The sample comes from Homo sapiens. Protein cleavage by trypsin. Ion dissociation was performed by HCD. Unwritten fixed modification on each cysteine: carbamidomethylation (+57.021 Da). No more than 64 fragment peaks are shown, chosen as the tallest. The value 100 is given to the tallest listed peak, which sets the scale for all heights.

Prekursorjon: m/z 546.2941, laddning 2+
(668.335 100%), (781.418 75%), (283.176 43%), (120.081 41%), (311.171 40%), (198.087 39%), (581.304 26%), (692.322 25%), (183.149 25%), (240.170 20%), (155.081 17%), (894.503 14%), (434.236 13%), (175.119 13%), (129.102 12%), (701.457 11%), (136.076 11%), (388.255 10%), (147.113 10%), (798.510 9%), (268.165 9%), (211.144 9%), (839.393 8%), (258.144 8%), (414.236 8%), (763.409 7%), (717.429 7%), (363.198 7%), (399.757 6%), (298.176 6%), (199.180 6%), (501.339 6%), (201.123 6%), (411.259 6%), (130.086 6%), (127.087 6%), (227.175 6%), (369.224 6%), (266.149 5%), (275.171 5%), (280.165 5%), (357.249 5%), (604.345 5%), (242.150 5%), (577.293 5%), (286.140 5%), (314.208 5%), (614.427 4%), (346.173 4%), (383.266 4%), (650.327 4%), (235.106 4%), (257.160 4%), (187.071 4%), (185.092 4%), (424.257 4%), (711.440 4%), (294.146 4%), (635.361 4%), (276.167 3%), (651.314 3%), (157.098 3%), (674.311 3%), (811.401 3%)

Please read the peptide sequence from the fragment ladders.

The precursor ion (m/z 546.2941, charge 2+) has a neutral mass of 1090.574 Da.

In the y series, reading runs from the C-terminus and begins at water plus a proton (19.018):
y1 175.119: +156.101 = R
y2 276.167: +101.048 = T
y3 363.198: +87.031 = S
y4 434.236: +71.038 = A
y5 581.304: +147.068 = F
y6 668.335: +87.031 = S
y7 781.418: +113.083 = L/I
y8 894.503: +113.085 = L/I
From the last y ion up to MH+: 197.08 = an unassigned stretch

Reading the b ions from the N-terminus, with a proton (1.007) as the start:
b? 198.087: +197.080 = an unassigned stretch
b? 311.171: +113.084 = L/I
b? 424.257: +113.086 = L/I

From these steps alone: [gap 197.080]LLSFASTR. L is written for L/I.

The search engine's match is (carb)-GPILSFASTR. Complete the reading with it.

197.080 = (carb)-GP (calculated 197.080)
Calculated mass 1090.577 Da; observed 1090.574 Da.

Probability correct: 99%
Ion assignments: 668.335 -> y6, 781.418 -> y7, 283.176 -> a3, 120.081 -> immonium F, 311.171 -> b3, 198.087 -> b2, 581.304 -> y5, 183.149 -> internal PI-CO, 894.503 -> y8, 434.236 -> y4, 175.119 -> y1, 211.144 -> internal PI, 763.409 -> y7-H2O, 363.198 -> y3, 199.180 -> internal IL-CO, 201.123 -> internal LS, 411.259 -> internal PILS, 227.175 -> internal IL, 314.208 -> internal ILS, 346.173 -> y3-NH3, 650.327 -> y6-H2O, 235.106 -> internal SF, 424.257 -> b4, 276.167 -> y2, 651.314 -> y6-NH3